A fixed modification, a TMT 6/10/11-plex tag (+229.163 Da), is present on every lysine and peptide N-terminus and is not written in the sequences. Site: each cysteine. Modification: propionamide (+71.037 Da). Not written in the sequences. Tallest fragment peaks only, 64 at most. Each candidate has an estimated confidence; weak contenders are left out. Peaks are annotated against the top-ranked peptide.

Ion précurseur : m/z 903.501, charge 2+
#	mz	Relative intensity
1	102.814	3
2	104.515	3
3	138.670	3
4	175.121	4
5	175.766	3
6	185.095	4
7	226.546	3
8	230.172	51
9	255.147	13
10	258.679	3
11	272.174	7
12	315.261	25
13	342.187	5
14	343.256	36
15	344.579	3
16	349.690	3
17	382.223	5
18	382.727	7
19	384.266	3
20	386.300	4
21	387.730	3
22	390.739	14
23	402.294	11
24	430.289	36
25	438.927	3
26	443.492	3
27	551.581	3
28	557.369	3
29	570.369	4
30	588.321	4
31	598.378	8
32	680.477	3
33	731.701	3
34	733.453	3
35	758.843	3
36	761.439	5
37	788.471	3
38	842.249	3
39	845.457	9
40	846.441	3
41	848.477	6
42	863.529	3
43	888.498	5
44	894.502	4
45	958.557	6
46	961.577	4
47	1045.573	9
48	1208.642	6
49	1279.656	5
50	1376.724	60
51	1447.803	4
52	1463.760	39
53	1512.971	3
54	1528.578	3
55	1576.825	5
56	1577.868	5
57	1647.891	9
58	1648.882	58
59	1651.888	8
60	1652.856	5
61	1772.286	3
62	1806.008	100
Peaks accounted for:
175.121 y1 +R
272.174 y2 +P
588.321 y6
845.457 y9 +GSL
958.557 y10 +L
1045.573 y11 +S
1208.642 y12 +Y
1279.656 y13 +A
1376.724 y14 +P
1463.760 y15 +S
343.256 b1 +L
430.289 b2 +S
598.378 b4 +PA
761.439 b5 +Y
848.477 b6 +S
961.577 b7 +L
1447.803 b13
255.147 y2-17
315.261 a1
402.294 a2
733.453 a5
894.502 p-18^2
1806.008 p
185.095 internal-SP
230.172 cleaved tag
Candidate sequences:
1) LSPAYSLGSLTGASPR - 99%
Backbone bonds with an ion: 11 of 15
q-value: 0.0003
Protein match: Pleckstrin homology-like domain family B member 1 (Phldb1, Q6PDH0)
Precursor neutral mass: 1804.987 Da
Residues the ladder does not order: G8-L10, T11-A13

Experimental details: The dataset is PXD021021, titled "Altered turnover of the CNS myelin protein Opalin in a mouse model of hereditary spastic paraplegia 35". Sample source (organism): Mus musculus. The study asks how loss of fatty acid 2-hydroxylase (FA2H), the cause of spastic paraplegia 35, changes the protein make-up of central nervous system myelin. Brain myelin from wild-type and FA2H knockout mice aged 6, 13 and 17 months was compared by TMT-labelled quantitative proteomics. Conditions of this sample: material: brain myelin; mixed conditions: wild type and FA2H knockout at 6, 13 and 17 months. Digest: trypsin. Instrument = LTQ Orbitrap Velos. The peak lists were processed by MaxQuant, which moves fragments of known charge to their 1+ m/z.